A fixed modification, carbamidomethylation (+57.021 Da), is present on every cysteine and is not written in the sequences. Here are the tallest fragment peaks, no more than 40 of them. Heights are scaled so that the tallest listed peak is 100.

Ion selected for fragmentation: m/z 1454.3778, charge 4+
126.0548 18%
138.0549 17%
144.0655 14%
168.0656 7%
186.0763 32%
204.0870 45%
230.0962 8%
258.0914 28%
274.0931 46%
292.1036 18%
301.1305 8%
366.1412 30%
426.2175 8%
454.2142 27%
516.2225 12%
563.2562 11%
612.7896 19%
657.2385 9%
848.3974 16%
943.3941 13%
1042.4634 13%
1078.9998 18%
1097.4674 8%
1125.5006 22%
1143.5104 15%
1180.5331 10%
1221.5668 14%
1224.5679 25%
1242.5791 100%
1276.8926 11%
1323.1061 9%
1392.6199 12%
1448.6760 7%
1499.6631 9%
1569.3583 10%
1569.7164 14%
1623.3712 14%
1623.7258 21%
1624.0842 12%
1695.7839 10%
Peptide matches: no confident match

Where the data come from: Organism(s): Homo sapiens. Sample conditions: material: blood plasma, purified IgG; clinical group: prostate carcinoma; extract: HILIC N-glycopeptide enrichment. enzyme=trypsin. MS/MS on Orbitrap Fusion Lumos, fragmentation by HCD.